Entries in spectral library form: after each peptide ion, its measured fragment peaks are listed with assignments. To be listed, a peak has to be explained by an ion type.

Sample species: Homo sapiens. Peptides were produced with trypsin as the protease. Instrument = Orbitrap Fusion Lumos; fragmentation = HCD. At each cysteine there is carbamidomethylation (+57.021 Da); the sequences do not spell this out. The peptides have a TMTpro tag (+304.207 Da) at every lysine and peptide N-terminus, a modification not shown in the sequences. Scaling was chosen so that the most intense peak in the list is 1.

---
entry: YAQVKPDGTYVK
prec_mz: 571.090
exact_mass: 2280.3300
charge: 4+
masses: [599.877, 451.321, 550.389, 667.375, 305.215, 539.316, 136.076, 468.279, 713.453, 766.443, 1083.602, 775.946, 270.109, 213.087, 785.452, 705.917, 784.951, 371.156, 871.522, 185.092, 639.380, 532.379, 734.427, 1065.592, 986.549, 542.305, 591.364, 440.283, 758.456, 866.483, 814.501, 731.475, 275.698]
heights: [1.000, 0.813, 0.459, 0.451, 0.283, 0.253, 0.250, 0.230, 0.150, 0.095, 0.093, 0.092, 0.089, 0.083, 0.083, 0.075, 0.066, 0.065, 0.053, 0.041, 0.039, 0.038, 0.036, 0.035, 0.033, 0.032, 0.032, 0.029, 0.024, 0.024, 0.022, 0.021, 0.021]
ion: ["b5++", "y1+", "y2+", "b3+", "whole tag", "b2+", "Imm-Y", "b1+", "y3+", "b4+", "y7+", "b9-H2O++", "int PDG", "int PD", "b9++ isotope", "b7++", "b9++", "int PDGT", "y5+", "int PD-CO", "a3+", "y2-H2O+", "b8++", "y7-H2O+", "y6+", "y7++", "b5-NH3++", "a1+", "y8++", "b10++", "y4+", "int AQVK", "y2++"]
Assignment confidence: secure

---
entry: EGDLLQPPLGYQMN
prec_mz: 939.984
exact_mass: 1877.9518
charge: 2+
masses: [960.532, 919.434, 832.474, 719.390, 606.306, 656.340, 902.408, 932.538, 365.218, 528.281, 308.196, 434.257, 804.479, 822.382, 264.101, 374.149, 559.287, 136.076, 193.097, 349.150, 292.129, 691.395, 268.165, 305.214, 942.522, 392.159, 431.229, 375.133, 805.354, 221.092, 260.106, 1057.583, 814.466, 690.326, 406.262, 491.280]
heights: [1.000, 0.725, 0.558, 0.406, 0.379, 0.262, 0.167, 0.159, 0.121, 0.111, 0.092, 0.088, 0.079, 0.077, 0.064, 0.054, 0.054, 0.050, 0.050, 0.047, 0.038, 0.034, 0.032, 0.031, 0.029, 0.029, 0.025, 0.024, 0.023, 0.020, 0.020, 0.020, 0.019, 0.018, 0.016, 0.015]
ion: ["b6+", "y8+", "b5+", "b4+", "b3+", "int PPLGYQ", "y8-NH3+", "a6+", "int PPLG", "int PPLGY", "int PPL", "b1+", "a5+", "y7+", "y2+", "y3-H2O+", "int PLGYQ", "Imm-Y", "int GY-CO", "int GYQ", "int YQ", "a4+", "int PLG", "whole tag", "b6-H2O+", "y3+", "int PLGY", "y3-NH3+", "y7-NH3+", "int GY", "int QM", "b7+", "b5-H2O+", "int PLGYQM", "a1+", "b2+"]
Assignment confidence: secure

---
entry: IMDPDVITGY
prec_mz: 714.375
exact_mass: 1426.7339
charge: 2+
masses: [876.446, 664.366, 975.513, 213.087, 418.299, 182.081, 549.339, 239.102, 340.150, 136.076, 947.519, 215.139, 1088.597, 159.076, 328.114, 390.304, 187.144, 312.155, 305.214, 197.128, 1060.604]
heights: [1.000, 0.629, 0.392, 0.142, 0.134, 0.120, 0.113, 0.096, 0.082, 0.074, 0.066, 0.051, 0.045, 0.042, 0.029, 0.029, 0.028, 0.023, 0.019, 0.016, 0.011]
ion: ["b5+", "b3+", "b6+", "int DP", "b1+", "y1+", "b2+", "y2+", "y3+", "Imm-Y", "a6+", "int IT", "b7+", "int TG", "int DPD", "a1+", "int IT-CO", "int PDV", "whole tag", "int IT-H2O", "a7+"]
Assignment confidence: secure

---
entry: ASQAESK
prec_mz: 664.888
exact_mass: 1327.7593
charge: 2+
masses: [376.251, 791.422, 953.523, 538.352, 591.342, 738.432, 662.380, 451.320, 305.214, 667.395, 463.284, 878.455, 866.491, 348.257, 655.881, 563.347, 763.426, 573.332, 649.385, 850.462, 634.385, 935.515, 849.471, 848.484]
heights: [1.000, 0.967, 0.957, 0.827, 0.732, 0.697, 0.665, 0.541, 0.466, 0.456, 0.416, 0.335, 0.262, 0.235, 0.228, 0.172, 0.143, 0.103, 0.089, 0.075, 0.066, 0.059, 0.050, 0.049]
ion: ["b1+", "b5+", "y6+", "y2+", "b3+", "y4+", "b4+", "y1+", "whole tag", "y3+", "b2+", "b6+", "y5+", "a1+", "parent-H2O++", "a3+", "a5+", "b3-H2O+", "y3-H2O+", "a6+", "a4+", "y6-H2O+", "y5-NH3+", "y5-H2O+"]
Assignment confidence: secure